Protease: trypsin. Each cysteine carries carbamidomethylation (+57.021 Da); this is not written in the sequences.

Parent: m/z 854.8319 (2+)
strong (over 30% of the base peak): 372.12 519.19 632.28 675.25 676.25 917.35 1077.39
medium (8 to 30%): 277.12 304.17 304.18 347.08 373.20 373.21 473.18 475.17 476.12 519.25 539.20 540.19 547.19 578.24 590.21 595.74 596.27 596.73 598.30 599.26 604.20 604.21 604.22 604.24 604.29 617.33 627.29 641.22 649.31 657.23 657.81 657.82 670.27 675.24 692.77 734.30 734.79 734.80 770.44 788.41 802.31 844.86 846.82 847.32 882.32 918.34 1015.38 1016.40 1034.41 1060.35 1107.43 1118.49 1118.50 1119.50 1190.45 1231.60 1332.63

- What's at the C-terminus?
  Arginine, i.e. R.

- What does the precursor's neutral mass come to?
  A neutral mass of 1707.649 Da follows from (m/z − 1.00728) × 2.

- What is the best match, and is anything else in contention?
  (pyro)-QMEFLCNQAGY(ph)ER
Chance of being right: 99%

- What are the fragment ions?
  internal-EF 277.12 | b3 372.12 | b4 519.19 | y8++ 539.20 | y3 547.19 | y9++ 595.74 | y4 604.21 | b5 632.28 | y5 675.25 | y7 917.35 | b8-H2O 1016.40 | b8 1034.41 | y8-NH3 1060.35 | y8 1077.39 | y9 1190.45

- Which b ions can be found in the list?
  b3, b4, b5 and b8.

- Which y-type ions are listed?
  y3, y4, y5, y7, y8 and y9.

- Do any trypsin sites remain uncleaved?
  None were missed.